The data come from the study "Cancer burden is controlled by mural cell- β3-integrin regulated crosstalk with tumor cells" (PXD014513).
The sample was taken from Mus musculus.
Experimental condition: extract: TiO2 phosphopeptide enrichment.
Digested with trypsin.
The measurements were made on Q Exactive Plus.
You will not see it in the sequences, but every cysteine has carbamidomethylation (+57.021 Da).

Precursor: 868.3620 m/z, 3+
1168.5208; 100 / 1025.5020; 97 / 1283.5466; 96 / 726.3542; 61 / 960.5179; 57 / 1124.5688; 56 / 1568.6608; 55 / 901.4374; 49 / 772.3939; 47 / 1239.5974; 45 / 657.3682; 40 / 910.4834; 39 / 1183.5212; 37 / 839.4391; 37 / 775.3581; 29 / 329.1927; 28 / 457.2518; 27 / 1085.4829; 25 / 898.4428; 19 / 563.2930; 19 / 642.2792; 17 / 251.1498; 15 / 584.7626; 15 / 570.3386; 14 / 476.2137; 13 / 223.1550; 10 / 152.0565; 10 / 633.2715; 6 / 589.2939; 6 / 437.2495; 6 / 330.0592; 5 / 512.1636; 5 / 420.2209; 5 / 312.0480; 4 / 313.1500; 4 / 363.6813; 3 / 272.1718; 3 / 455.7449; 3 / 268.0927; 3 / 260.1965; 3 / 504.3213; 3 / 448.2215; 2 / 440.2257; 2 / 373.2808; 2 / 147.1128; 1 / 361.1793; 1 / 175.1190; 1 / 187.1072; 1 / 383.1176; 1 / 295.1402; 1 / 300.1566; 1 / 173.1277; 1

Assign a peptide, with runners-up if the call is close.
{"HLPSQYLADVDT[+79.9663]S[+79.9663]DEDSIQGPR": "confident"}

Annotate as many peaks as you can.
175.1190 y1, 272.1718 y2, 329.1927 y3, 457.2518 y4, 570.3386 y5, 657.3682 y6, 772.3939 y7, 901.4374 y8, 251.1498 b2, 563.2930 b5, 726.3542 b6, 363.6813 b6^2+, 839.4391 b7, 420.2209 b7^2+, 910.4834 b8, 455.7449 b8^2+, 1025.5020 b9, 1124.5688 b10, 1239.5974 b11, 440.2257 y4-17, 1085.4829 y10-98, 223.1550 a2, 295.1402 int(PSQ-18), 300.1566 int(LAD), 313.1500 int(PSQ), 476.2137 int(PSQY), 589.2939 int(PSQYL)

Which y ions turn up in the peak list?
y1, y2, y3, y4, y5, y6, y7 and y8.

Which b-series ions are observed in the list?
b2, b5, b6, b7, b8, b9, b10 and b11.

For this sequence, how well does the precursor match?
m/z (calc) = 868.3615; error = +0.6 ppm.